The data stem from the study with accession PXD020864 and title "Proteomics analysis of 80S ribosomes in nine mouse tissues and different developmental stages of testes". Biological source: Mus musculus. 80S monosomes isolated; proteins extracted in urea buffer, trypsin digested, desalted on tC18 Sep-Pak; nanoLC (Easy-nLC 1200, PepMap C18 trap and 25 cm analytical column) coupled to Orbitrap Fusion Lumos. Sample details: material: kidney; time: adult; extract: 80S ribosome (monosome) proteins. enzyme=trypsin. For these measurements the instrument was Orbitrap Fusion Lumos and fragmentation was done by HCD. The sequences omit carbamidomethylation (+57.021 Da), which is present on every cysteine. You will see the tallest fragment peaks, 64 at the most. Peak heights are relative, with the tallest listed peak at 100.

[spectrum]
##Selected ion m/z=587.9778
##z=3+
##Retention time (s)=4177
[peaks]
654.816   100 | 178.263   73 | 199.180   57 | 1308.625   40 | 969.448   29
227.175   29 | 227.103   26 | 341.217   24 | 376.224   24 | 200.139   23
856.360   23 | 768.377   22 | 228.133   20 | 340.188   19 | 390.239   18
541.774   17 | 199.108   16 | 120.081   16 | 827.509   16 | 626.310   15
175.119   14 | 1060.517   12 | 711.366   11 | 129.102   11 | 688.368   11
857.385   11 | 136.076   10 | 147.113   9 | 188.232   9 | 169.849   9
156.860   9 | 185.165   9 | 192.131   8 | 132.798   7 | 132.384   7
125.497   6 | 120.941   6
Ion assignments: 136.076 is imm(Y) | 175.119 is y1 | 199.108 is internal PE-CO | 199.180 is a2 | 200.139 is internal LN-CO | 227.103 is internal PE | 227.175 is b2 | 228.133 is internal LN | 340.188 is internal LPE | 341.217 is b3 | 541.774 is y8(2+) | 626.310 is y4 | 654.816 is y10(2+) | 711.366 is y11(2+) | 768.377 is y12(2+) | 856.360 is y6 | 969.448 is y7 | 1308.625 is y10
Proposed peptide: ILNLPELIDDCKYR
Match probability: 0.99
Other possibilities: -
Error: -0.9 ppm | Matched intensity: 65% | Protein match: Succinyl-CoA:glutarate CoA-transferase (Sugct, Q7TNE1) | Residues: 295-308 | Taxon: Mus musculus | Observed mass: 1760.912 Da | Order taken from the database: P5-E6, C11-Y13